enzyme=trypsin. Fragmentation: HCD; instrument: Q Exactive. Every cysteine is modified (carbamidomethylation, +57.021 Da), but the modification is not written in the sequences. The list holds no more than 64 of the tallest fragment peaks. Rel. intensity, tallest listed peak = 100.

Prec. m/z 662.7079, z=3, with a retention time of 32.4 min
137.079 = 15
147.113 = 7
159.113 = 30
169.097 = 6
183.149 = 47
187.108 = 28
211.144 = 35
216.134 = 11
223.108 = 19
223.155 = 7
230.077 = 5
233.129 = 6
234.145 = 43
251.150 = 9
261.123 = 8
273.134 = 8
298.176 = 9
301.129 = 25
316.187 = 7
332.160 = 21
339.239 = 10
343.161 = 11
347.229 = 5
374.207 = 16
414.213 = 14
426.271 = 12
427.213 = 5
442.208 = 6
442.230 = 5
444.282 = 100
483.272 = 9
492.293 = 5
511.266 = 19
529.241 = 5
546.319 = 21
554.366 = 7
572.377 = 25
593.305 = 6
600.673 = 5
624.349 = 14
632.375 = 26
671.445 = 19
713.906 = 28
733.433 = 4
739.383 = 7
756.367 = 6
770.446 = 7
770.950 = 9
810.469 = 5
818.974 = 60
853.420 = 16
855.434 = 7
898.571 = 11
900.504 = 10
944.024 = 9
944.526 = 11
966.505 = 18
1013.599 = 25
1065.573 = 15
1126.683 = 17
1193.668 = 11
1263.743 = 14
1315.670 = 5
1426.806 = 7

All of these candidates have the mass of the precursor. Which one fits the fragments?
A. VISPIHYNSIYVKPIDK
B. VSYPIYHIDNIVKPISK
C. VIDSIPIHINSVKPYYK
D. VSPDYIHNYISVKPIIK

Result: B, VSYPIYHIDNIVKPISK.

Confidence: 99%
Interpreted peaks: 147.11 (y1), 159.11 (a2), 169.10 (b2-H2O), 183.15 (int PI-CO), 187.11 (b2), 211.14 (int PI), 216.13 (y2-H2O), 223.16 (int HI-CO), 230.08 (int DN), 233.13 (int YP-CO), 234.15 (y2), 251.15 (int HI), 261.12 (int YP), 273.13 (int YH-CO), 298.18 (int PIS), 301.13 (int YH), 332.16 (b3-H2O), 339.24 (int KPI), 343.16 (int IDN), 347.23 (y3), 374.21 (int YPI), 414.21 (int IYH), 426.27 (y4-H2O), 442.23 (int DNIV), 444.28 (y4), 511.27 (int PIYH), 529.24 (int YHID), 546.32 (y14³⁺), 554.37 (y5-H2O), 572.38 (y5), 600.67 (y15³⁺), 624.35 (int PIYHI), 632.38 (y11²⁺), 671.45 (y6), 713.91 (y12²⁺), 739.38 (int PIYHID), 770.45 (y13²⁺), 770.95 (y13²⁺ M+1), 810.47 (y14-NH3²⁺), 818.97 (y14²⁺), 898.57 (y8), 900.50 (y15²⁺), 944.02 (y16²⁺), 944.53 (y16²⁺ M+1), 1013.60 (y9), 1126.68 (y10), 1263.74 (y11), 1315.67 (b11), 1426.81 (y12)